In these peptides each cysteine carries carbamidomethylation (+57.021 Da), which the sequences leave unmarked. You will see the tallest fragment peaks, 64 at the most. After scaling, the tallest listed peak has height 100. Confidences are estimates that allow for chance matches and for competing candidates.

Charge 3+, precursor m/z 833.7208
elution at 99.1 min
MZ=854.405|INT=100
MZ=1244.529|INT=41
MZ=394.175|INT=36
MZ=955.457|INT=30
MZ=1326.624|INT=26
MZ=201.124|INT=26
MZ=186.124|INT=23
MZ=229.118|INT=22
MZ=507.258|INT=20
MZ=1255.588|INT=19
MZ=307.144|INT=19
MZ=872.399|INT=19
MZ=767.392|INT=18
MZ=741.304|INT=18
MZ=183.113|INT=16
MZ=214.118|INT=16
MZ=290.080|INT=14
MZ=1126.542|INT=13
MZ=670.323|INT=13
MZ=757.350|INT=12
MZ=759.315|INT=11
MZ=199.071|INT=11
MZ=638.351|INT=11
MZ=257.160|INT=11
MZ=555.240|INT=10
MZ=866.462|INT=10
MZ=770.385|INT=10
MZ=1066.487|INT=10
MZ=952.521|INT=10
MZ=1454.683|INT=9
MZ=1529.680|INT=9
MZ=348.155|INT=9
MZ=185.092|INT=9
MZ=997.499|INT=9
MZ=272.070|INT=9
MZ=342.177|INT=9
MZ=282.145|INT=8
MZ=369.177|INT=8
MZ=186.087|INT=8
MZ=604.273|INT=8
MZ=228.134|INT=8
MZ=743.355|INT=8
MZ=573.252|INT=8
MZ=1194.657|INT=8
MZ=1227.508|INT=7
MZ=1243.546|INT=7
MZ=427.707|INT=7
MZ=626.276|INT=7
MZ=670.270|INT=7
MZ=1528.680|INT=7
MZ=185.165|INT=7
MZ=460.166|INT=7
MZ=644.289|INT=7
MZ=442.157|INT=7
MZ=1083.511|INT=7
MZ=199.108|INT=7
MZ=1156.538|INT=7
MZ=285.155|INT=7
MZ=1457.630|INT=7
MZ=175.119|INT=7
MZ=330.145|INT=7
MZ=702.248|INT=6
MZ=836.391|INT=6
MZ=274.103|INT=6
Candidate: EVASEGDALVAGGVCQ(+0.98)TPSYLSCK, 80%; or EVASEGDALVAGGVCQTPSYLSCK at M+1, 15%
Either deamidation, or the instrument picked a heavier isotope.
Measured neutral mass: 2498.141 Da
Assignments, taking the likeliest candidate: 854.405 (y7) | 1244.529 (y10) | 394.175 (y3) | 955.457 (y8) | 201.124 (a2) | 229.118 (b2) | 507.258 (y4) | 307.144 (y2) | 872.399 (b9) | 741.304 (b8-H2O) | 214.118 (internal-GGV) | 290.080 (internal-CQ(+0.98)) | 670.323 (y5) | 757.350 (y6) | 759.315 (b8) | 555.240 (b6-H2O) | 1066.487 (y9-H2O) | 1529.680 (y14 isotope) | 348.155 (internal-PSY) | 185.092 (internal-PS) | 282.145 (b3-H2O) | 369.177 (b4-H2O) | 186.087 (internal-AGG) | 228.134 (internal-VAG) | 573.252 (b6) | 1227.508 (y10-NH3) | 427.707 (y7^2) | 670.270 (b7-H2O) | 1528.680 (y14) | 199.108 (internal-TP) | 1156.538 (b13) | 285.155 (internal-VAGG) | 1457.630 (y13) | 330.145 (internal-PSY-H2O) | 836.391 (y7-H2O) | 274.103 (internal-SEG)

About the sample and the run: The sample derives from Dicentrarchus labrax. Experimental condition: material: liver; time: 85 days of feeding. The proteins had been digested by trypsin. The mass spectrometer was Q Exactive.